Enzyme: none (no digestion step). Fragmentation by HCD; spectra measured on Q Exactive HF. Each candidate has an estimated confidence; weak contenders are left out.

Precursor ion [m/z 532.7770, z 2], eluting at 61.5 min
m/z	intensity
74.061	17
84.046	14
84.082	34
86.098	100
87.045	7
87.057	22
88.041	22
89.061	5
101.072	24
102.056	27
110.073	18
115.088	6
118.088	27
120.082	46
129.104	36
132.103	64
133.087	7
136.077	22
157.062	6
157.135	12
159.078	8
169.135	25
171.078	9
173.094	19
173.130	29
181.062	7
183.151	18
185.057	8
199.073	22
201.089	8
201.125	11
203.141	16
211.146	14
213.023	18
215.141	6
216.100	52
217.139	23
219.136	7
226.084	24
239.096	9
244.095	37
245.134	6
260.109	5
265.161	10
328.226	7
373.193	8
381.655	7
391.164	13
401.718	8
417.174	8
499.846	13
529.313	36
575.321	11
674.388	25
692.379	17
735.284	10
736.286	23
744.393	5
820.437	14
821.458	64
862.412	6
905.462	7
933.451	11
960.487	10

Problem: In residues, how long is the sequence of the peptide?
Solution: 9 amino acid residues.

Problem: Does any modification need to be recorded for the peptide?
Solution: No modification to report.

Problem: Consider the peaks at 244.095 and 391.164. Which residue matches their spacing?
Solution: Observed difference: 147.069. Matching residue: phenylalanine (F). Residue mass: 147.068.

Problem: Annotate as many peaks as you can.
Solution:
- y1 +L, 132.103
- y2 +A, 203.141
- y5 +RDT, 575.321
- y6 +V, 674.388
- y7 +F, 821.458
- b2 +NE, 244.095
- b3 +F, 391.164
- b7, 862.412
- b8 +A, 933.451
- b2-18, 226.084
- a1, 87.057
- a2, 216.100
- a8, 905.462
- int TA, 173.094
- int RDT, 373.193
- imm(T), 74.061
- imm(E-18), 84.046
- imm(L/I), 86.098
- imm(D), 88.041
- imm(E), 102.056
- imm(F), 120.082

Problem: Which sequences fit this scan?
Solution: {"NEFVRDTAL": "99%"}

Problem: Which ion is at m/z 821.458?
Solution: m/z 821.458 is assigned as y7, that is, the last 7 residues (FVRDTAL), charge 1+.